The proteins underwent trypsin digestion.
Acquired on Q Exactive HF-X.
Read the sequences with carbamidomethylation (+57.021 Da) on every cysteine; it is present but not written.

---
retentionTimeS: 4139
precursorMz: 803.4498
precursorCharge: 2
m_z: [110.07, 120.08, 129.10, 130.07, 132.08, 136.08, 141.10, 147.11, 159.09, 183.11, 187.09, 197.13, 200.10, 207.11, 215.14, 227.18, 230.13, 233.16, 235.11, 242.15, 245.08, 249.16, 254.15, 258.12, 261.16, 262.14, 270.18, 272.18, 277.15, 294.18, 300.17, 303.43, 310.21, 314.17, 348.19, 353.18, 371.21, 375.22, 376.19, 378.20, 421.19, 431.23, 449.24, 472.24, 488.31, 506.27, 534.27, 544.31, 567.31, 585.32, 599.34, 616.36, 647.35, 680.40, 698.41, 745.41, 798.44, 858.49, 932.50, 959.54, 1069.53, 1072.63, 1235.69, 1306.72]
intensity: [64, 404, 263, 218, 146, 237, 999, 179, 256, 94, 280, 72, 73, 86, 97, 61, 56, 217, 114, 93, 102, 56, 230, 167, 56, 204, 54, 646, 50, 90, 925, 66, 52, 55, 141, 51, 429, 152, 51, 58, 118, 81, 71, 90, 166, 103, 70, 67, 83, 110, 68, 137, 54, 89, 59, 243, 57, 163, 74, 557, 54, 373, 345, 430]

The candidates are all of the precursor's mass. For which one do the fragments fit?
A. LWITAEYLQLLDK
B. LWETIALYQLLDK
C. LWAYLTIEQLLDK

Candidate C, LWAYLTIEQLLDK. Count of matched b and y ions: 7 for A, 7 for B and 15 for C.

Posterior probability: 99%
Identified fragments: 147.11 (y1), 262.14 (y2), 375.22 (y3), 488.31 (y4), 616.36 (y5), 745.41 (y6), 858.49 (y7), 959.54 (y8), 1072.63 (y9), 1235.69 (y10), 1306.72 (y11), 300.17 (b2), 371.21 (b3), 534.27 (b4), 647.35 (b5), 129.10 (y1-H2O), 599.34 (y5-NH3), 272.18 (a2), 506.27 (a4), 197.13 (internal LT-H2O), 207.11 (internal AY-CO), 215.14 (internal LT), 227.18 (internal LL), 230.13 (internal WA-CO), 235.11 (internal AY), 242.15 (internal QL), 249.16 (internal YL-CO), 258.12 (internal WA), 277.15 (internal YL), 348.19 (internal AYL), 378.20 (internal YLT), 421.19 (internal WAY), 449.24 (internal AYLT), 472.24 (internal TIEQ), 136.08 (Y immonium), 159.09 (W immonium)